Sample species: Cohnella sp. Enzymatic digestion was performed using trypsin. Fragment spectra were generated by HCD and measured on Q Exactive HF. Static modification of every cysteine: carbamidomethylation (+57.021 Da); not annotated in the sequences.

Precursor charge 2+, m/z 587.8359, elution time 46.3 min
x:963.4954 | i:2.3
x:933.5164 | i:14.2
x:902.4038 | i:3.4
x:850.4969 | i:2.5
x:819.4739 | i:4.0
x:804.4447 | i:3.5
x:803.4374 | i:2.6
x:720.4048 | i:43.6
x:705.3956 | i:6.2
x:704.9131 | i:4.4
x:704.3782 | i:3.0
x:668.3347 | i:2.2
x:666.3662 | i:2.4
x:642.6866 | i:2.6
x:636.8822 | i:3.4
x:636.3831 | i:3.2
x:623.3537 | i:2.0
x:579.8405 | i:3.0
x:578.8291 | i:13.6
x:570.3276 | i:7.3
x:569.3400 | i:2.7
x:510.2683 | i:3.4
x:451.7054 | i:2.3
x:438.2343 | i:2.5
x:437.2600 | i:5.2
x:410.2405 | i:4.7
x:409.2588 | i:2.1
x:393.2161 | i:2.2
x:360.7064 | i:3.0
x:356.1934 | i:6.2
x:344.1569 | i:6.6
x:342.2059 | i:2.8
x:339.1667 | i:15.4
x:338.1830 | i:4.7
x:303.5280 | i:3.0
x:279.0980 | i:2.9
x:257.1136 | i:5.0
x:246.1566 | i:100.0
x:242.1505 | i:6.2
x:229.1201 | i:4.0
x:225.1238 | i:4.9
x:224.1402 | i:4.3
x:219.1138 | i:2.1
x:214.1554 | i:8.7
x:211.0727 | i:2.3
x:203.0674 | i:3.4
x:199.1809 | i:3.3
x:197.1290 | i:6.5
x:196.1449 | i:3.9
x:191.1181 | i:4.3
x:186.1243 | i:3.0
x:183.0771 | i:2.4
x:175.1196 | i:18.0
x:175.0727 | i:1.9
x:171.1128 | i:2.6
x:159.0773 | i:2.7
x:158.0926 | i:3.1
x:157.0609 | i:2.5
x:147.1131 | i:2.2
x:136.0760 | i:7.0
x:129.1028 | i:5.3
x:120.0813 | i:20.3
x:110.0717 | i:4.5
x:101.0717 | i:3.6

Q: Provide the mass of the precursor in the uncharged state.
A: With 1.00728 as the proton mass, (m/z − 1.00728) × 2 = 1173.657 Da.

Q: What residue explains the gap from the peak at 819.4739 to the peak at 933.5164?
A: The separation is 114.0425, consistent with asparagine (N) at residue mass 114.0429.

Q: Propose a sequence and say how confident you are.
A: QLNVPIYATR
P(correct): 99%

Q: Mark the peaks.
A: y6 720.4048, y1 175.1196, b3-17 339.1667, y8 933.5164, parent-18^2+ 578.8291, a2 214.1554, immonium Y 136.0760, b2 242.1505, b3 356.1934, b2-17 225.1238, b3-18 338.1830, y7^2+ 410.2405, b2-18 224.1402, y7 819.4739, a1 101.0717, y4 510.2683, y1-17 158.0926, y6^2+ 360.7064, b4-17 438.2343, y5 623.3537

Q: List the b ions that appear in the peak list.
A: b2 and b3.

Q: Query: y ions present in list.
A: y1, y4, y5, y6, y7 and y8.

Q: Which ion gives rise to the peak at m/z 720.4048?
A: The peak at m/z 720.4048 is the ion y6, which here means the last 6 residues (PIYATR), charge 1+.